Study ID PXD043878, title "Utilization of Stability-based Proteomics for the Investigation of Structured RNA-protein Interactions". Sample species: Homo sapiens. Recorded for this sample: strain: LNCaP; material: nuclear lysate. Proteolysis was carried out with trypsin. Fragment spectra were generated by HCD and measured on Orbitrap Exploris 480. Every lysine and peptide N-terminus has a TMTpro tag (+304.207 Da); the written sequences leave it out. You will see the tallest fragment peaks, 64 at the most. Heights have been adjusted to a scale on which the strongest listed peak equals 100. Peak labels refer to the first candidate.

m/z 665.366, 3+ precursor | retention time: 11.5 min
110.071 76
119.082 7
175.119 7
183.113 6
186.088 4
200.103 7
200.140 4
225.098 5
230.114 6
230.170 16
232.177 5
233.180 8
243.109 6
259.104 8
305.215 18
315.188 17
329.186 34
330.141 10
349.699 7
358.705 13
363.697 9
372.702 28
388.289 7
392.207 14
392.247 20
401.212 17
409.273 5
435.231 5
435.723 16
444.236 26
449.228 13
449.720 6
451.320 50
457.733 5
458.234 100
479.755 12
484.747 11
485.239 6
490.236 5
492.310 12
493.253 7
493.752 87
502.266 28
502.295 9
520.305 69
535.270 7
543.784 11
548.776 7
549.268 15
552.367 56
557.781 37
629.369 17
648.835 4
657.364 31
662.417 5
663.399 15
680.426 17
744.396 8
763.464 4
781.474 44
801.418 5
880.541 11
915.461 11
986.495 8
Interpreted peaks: 451.320 is y1; 552.367 is y2; 680.426 is y3; 781.474 is y4; 880.541 is y5; 392.247 is b1; 520.305 is b2; 657.364 is b3; 329.186 is b3^2; 744.396 is b4; 372.702 is b4^2; 801.418 is b5; 401.212 is b5^2; 915.461 is b6; 458.234 is b6^2; 986.495 is b7; 493.752 is b7^2; 557.781 is b8^2; 662.417 is y3-H2O; 663.399 is y3-NH3; 763.464 is y4-H2O; 502.295 is b2-H2O; 363.697 is b4-H2O^2; 392.207 is b5-H2O^2; 449.228 is b6-H2O^2; 449.720 is b6-NH3^2; 484.747 is b7-H2O^2; 485.239 is b7-NH3^2; 548.776 is b8-H2O^2; 549.268 is b8-NH3^2; 648.835 is b10-H2O^2; 492.310 is a2; 629.369 is a3; 186.088 is internal-NA; 200.103 is internal-AQ; 225.098 is internal-HS; 230.114 is internal-TQ; 243.109 is internal-GNA; 259.104 is internal-SGN; 330.141 is internal-SGNA; 110.071 is immonium H; 305.215 is intact tag
Best match: SQHSGNAQVTQTK (almost certain)
Formula: C71[13C]14H142N22[15N]4O28 | Backbone bonds with an ion: 12 of 12 | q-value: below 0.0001 | Protein: ATP-dependent RNA helicase DDX1 (DDX1, Q92499) | Taxon: Homo sapiens | Observed mass: 1993.076 Da | Stretches of unproven order: none